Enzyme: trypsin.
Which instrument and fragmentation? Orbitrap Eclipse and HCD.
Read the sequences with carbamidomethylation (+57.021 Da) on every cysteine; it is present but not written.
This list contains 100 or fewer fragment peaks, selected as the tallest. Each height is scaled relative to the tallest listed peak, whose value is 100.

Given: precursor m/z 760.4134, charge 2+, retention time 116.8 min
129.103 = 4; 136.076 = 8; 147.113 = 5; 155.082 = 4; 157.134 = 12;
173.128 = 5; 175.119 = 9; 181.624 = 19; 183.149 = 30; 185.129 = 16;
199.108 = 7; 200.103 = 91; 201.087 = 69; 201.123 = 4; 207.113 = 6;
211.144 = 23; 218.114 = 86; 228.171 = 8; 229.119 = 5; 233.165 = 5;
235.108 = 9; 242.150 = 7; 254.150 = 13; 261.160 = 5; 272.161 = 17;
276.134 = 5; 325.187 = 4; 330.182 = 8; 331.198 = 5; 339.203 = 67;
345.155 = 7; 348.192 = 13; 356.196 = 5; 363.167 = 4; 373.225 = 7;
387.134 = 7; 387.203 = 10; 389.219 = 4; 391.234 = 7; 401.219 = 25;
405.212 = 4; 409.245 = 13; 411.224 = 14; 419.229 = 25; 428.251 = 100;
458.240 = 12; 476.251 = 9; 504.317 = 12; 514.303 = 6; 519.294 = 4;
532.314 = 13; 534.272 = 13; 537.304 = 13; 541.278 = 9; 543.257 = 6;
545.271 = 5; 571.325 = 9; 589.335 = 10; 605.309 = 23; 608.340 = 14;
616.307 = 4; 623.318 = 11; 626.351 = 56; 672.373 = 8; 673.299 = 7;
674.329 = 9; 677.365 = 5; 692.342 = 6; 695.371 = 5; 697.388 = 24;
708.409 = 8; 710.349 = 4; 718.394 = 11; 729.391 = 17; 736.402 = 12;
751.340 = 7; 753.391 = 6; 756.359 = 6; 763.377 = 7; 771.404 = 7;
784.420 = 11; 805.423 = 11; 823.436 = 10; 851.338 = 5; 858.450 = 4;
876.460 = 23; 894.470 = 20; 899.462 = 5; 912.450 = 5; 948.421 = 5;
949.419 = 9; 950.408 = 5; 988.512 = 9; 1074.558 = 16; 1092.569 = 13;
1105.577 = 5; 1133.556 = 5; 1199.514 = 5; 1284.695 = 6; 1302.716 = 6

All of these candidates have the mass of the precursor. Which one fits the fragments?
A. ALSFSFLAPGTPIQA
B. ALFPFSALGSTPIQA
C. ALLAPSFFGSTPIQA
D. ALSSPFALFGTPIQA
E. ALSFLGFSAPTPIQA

E (ALSFLGFSAPTPIQA).

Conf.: 0.99
Peak labels: [(157.134, "a2"), (173.128, "int(LS-CO)"), (183.149, "int(PI-CO)"), (185.129, "b2"), (199.108, "int(PT)"), (200.103, "y2-H2O"), (201.087, "y2-NH3"), (201.123, "int(LS)"), (207.113, "int(SF-CO)"), (211.144, "int(PI)"), (218.114, "y2"), (233.165, "int(FL-CO)"), (235.108, "int(SF)"), (242.150, "int(IQ)"), (254.150, "b3-H2O"), (261.160, "int(FL)"), (272.161, "b3"), (330.182, "int(LSF-H2O)"), (331.198, "y3"), (339.203, "int(PIQ)"), (348.192, "int(LSF)"), (363.167, "int(GFSA)"), (391.234, "a4"), (401.219, "b4-H2O"), (405.212, "int(SFLG)"), (409.245, "int(PTPI)"), (411.224, "y4-NH3"), (419.229, "b4"), (428.251, "y4"), (504.317, "a5"), (514.303, "b5-H2O"), (532.314, "b5"), (537.304, "int(PTPIQ)"), (571.325, "b6-H2O"), (589.335, "b6"), (608.340, "y6-H2O"), (626.351, "y6"), (697.388, "y7"), (708.409, "a7"), (718.394, "b7-H2O"), (736.402, "b7"), (784.420, "y8"), (805.423, "b8-H2O"), (823.436, "b8"), (876.460, "b9-H2O"), (894.470, "b9"), (988.512, "y10"), (1074.558, "b11-H2O"), (1092.569, "b11"), (1284.695, "b13-H2O"), (1302.716, "b13")]